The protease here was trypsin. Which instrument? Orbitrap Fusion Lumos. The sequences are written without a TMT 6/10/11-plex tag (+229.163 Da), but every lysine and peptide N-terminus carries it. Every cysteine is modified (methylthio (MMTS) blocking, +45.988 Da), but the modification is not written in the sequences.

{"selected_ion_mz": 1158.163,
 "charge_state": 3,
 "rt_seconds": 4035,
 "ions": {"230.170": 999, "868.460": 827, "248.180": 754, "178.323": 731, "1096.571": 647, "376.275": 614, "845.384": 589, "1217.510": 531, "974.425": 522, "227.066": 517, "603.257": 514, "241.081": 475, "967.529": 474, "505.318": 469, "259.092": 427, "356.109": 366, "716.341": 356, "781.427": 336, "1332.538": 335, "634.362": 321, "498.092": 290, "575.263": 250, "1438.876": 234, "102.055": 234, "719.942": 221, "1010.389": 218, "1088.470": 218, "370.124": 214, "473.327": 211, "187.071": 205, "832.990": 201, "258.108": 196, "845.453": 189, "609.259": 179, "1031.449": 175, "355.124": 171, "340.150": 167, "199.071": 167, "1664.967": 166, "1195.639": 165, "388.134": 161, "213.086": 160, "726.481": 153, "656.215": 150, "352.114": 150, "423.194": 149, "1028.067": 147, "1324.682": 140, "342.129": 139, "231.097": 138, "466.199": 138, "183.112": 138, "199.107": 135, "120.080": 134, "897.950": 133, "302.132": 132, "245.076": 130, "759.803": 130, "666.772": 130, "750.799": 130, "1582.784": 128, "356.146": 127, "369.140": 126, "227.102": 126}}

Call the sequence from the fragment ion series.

The uncharged mass of the precursor at m/z 1158.163 (3+) is 3471.467 Da.

y series read C-terminus first; origin at water plus a proton (19.018):
y1 376.275: +357.257 = K(+229.16)
y2 505.318: +129.043 = E
y3 634.362: +129.044 = E
y4 781.427: +147.065 = F
y5 868.460: +87.033 = S
y6 967.529: +99.069 = V
y7 1096.571: +129.042 = E
y8 1195.639: +99.068 = V
y9 1324.682: +129.043 = E
Difference between MH+ and the last y ion: 2147.79 = a gap that this step does not resolve

b ions in order from the N-terminus, measured from a proton (1.007):
b2 466.199: +465.192 = a gap that fits C(+45.99) + S, after taking off the terminal +229.16 (order open)
b3 603.257: +137.058 = H
b4 716.341: +113.084 = L/I
b5 845.384: +129.043 = E
b6 974.425: +129.041 = E
b7 1031.449: +57.024 = G
b8 1088.470: +57.021 = G
b9 1217.510: +129.040 = E
b10 1332.538: +115.028 = perhaps D

From b 1332.538, y 1324.682 and the neutral mass: 816.26 = a gap that this step does not resolve

So far the sequence reads {465.192}HLEEGGE{115.028}{816.26}EVEVSFEEK, with masses in place of the unread parts. Leu and Ile weigh the same, so both are written L.

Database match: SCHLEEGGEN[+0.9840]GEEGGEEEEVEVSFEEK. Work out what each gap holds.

465.192 = [+229.1629]-SC[+45.9877] (calculated 465.192)
115.028 = N[+0.9840] (calculated 115.027)
816.26 = GEEGGEEE (calculated 816.277)
Calculated mass 3471.486 Da; observed 3471.467 Da.

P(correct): 99%
Explained peaks:
- 376.275: y1 +K
- 505.318: y2 +E
- 634.362: y3 +E
- 781.427: y4 +F
- 868.460: y5 +S
- 967.529: y6 +V
- 1096.571: y7 +E
- 1195.639: y8 +V
- 1324.682: y9 +E
- 466.199: b2 +SC
- 603.257: b3 +H
- 302.132: b3++
- 716.341: b4 +L
- 845.384: b5 +E
- 423.194: b5++
- 974.425: b6 +E
- 1031.449: b7 +G
- 1088.470: b8 +G
- 1217.510: b9 +E
- 609.259: b9++
- 1332.538: b10 +N[+0.9840]
- 666.772: b10++
- 759.803: b12++ +GE
- 1010.389: b17++
- 750.799: b12-H2O++
- 575.263: a3
- 187.071: int(EG)
- 227.066: int(EN[+0.9840]-H2O)
- 231.097: int(EE-CO)
- 241.081: int(EE-H2O)
- 245.076: int(EN[+0.9840])
- 259.092: int(EE)
- 370.124: int(EEE-H2O)
- 388.134: int(EEE)
- 102.055: immonium E
- 120.080: immonium F
- 230.170: intact tag